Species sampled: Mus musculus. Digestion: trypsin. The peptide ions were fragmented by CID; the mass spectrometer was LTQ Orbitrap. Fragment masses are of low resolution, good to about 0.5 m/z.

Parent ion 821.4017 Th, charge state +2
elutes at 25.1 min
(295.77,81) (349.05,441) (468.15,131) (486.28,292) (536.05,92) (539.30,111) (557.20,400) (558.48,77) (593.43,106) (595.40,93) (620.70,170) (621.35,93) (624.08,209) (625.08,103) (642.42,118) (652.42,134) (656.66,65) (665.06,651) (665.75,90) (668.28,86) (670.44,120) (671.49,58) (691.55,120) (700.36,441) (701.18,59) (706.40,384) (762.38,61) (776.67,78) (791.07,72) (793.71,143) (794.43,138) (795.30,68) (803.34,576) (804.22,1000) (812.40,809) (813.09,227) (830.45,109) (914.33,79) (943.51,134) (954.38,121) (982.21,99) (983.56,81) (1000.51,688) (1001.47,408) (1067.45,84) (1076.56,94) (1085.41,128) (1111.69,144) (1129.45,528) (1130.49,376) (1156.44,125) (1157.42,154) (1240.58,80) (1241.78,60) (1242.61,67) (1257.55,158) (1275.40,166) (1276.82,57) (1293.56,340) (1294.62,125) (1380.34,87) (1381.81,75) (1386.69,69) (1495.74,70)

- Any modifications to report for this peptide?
  Yes. Modification list: carbamidomethylation on C9.

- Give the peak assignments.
  349.05 y3, 486.28 y4, 557.20 y5, 670.44 y6, 830.45 y7, 943.51 y8, 1000.51 y9, 1129.45 y10, 1257.55 y11, 665.06 y12++, 700.36 y13++, 642.42 b6, 1085.41 b10, 1156.44 b11, 1293.56 b12, 468.15 y4-H2O, 539.30 y5-H2O, 1240.58 y11-NH3, 794.43 b8-H2O, 954.38 b9-H2O, 1067.45 b10-H2O, 671.49 y6 iso1, 1001.47 y9 iso1, 1130.49 y10 iso1, 1294.62 b12 iso1

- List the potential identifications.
  ELAAQEGLC[Carbamidomethyl]IAHSDK (firm)

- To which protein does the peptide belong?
  Metabotropic glutamate receptor 1 (Grm1, P97772), residues 246 to 260.

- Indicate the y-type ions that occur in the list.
  y3, y4, y5, y6, y7, y8, y9, y10, y11, y12 and y13.

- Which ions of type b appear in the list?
  b6, b10, b11 and b12.